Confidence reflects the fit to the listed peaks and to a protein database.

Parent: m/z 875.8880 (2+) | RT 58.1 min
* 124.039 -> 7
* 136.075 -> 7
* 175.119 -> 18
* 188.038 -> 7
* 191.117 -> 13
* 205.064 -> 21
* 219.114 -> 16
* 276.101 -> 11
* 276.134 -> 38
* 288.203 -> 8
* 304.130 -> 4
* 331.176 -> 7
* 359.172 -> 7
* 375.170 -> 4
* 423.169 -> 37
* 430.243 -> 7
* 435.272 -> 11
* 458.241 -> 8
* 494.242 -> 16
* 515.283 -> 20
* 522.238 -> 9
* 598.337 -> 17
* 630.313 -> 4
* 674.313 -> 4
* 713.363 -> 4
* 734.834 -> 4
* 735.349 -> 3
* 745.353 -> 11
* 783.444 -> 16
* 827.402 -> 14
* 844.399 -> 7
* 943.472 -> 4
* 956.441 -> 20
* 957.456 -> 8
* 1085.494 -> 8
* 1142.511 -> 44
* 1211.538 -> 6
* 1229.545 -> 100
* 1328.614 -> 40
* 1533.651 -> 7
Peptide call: FAGM(ox)VSGEENDYFLR
Conf.: 99%
Modifications: oxidation on M4; Theoretical neutral mass: 1749.7668 Da; Precursor error: -3.1 ppm; Bonds covered: 13 of 14; From protein: Aminopyrimidine aminohydrolase (Pden_3673, A1B896); Organism: Paracoccus denitrificans
Assignments:
- y10, 1229.545
- y9, 1142.511
- y11, 1328.614
- b3, 276.134
- b4, 423.169
- internal-GM(ox), 205.064
- y7, 956.441
- y1, 175.119
- y4, 598.337
- b2, 219.114
- a5, 494.242
- y6, 827.402
- a2, 191.117
- y3, 435.272
- internal-AGM(ox), 276.101
- b5, 522.238
- b5-CH4SO, 458.241
- y2, 288.203
- y8, 1085.494
- b4-CH4SO, 359.172
- imm. Y, 136.075
- y10-H2O, 1211.538
- y5, 713.363
- internal-AGM(ox)V, 375.170

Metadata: The origin of the sample is Paracoccus denitrificans SD1. Sample details: material: cells. Digestion protease: trypsin. Setup: Orbitrap Exploris 480, HCD.